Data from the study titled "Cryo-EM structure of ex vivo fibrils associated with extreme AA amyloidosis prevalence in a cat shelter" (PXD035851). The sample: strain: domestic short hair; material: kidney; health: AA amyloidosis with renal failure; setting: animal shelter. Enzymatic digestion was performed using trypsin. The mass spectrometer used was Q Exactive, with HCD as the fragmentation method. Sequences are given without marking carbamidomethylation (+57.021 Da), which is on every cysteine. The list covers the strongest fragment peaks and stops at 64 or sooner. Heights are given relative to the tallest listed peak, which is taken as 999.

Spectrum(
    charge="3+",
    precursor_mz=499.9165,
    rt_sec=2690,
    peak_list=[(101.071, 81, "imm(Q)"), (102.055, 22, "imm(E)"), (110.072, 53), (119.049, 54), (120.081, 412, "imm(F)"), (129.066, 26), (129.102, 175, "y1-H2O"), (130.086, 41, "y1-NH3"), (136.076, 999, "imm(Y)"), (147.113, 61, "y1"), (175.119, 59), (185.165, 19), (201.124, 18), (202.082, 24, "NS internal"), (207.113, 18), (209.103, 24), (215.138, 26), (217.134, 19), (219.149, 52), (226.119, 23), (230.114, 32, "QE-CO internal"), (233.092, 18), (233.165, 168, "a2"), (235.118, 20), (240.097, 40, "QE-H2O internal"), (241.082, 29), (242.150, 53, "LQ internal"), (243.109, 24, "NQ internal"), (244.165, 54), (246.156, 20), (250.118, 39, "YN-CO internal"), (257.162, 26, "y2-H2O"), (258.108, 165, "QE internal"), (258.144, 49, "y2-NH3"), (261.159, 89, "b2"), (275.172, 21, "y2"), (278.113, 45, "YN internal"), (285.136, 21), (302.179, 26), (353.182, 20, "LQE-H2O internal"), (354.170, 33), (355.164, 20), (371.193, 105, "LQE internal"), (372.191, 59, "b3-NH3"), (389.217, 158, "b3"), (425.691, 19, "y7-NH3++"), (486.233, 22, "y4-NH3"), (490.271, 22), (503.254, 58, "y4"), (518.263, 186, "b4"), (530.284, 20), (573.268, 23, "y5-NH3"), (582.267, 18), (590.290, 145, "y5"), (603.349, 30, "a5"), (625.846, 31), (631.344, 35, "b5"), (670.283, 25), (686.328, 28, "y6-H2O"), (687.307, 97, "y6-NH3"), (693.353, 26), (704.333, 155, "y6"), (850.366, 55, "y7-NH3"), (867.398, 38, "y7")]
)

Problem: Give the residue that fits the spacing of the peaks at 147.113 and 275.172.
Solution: The difference is 128.059, which corresponds to glutamine (Q), residue mass 128.059.

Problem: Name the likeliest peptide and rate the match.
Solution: FLQEIYNSNNQK, 99%

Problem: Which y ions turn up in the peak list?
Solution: y1, y2, y4, y5, y6 and y7.